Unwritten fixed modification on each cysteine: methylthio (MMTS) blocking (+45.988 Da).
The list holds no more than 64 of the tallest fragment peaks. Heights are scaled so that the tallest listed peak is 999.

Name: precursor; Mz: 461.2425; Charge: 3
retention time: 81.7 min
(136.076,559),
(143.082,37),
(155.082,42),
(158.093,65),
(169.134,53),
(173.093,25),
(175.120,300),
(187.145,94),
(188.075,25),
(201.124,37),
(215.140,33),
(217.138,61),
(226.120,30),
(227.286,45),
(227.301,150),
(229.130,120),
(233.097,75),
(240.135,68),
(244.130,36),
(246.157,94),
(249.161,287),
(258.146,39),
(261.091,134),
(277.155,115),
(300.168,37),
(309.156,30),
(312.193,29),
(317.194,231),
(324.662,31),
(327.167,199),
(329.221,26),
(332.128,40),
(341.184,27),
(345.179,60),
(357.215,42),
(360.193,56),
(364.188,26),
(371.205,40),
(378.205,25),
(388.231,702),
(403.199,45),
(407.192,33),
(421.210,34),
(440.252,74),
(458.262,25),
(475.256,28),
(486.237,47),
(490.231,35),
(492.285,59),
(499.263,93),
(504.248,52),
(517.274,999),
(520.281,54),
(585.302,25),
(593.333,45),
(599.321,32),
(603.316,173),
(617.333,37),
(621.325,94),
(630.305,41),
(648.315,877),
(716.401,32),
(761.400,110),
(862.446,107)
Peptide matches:
1. YLSGVTIMEAAAR: 99%
Modified residues: none; Error: -1.1 ppm; Explained intensity: 84%; Bond coverage: 11 of 12; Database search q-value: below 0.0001; Observed mass: 1380.706 Da; Termini: one end was not made by the enzyme; Stretches of unproven order: Y1-L2
Assignments:
* 517.274 = y5
* 648.315 = y6
* 388.231 = y4
* 136.076 = immonium Y
* 175.120 = y1
* 249.161 = a2
* 317.194 = y3
* 603.316 = b6-18
* 261.091 = int. ME
* 229.130 = y2-17
* 277.155 = b2
* 761.400 = y7
* 862.446 = y8
* 246.157 = y2
* 187.145 = int. TI-28
* 621.325 = b6
* 499.263 = y5-18
* 233.097 = int. ME-28
* 240.135 = int. LSG-18
* 158.093 = y1-17
* 345.179 = int. SGVT
* 492.285 = a5
* 520.281 = b5
* 593.333 = a6
* 403.199 = b4-18
* 357.215 = int. LSGV
* 630.305 = y6-18
* 371.205 = y4-17
* 332.128 = int. MEA
* 258.146 = int. LSG
* 201.124 = int. LS
* 143.082 = int. AA
* 300.168 = y3-17
* 244.130 = int. SGV
* 421.210 = b4
* 215.140 = int. TI
* 716.401 = b7-18
* 324.662 = y6^2+
* 226.120 = int. SGV-18
* 364.188 = b3

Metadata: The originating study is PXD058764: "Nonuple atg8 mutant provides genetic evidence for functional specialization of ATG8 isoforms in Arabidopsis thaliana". Source species: Arabidopsis thaliana. Sample details: strain: Col-0; material: seedlings, 7-day-old; extract: streptavidin pull-down of biotinylated proteins, on-bead trypsin digest. Digestion: trypsin. The fragmentation method was HCD, and the measurements were made on Orbitrap Exploris 480.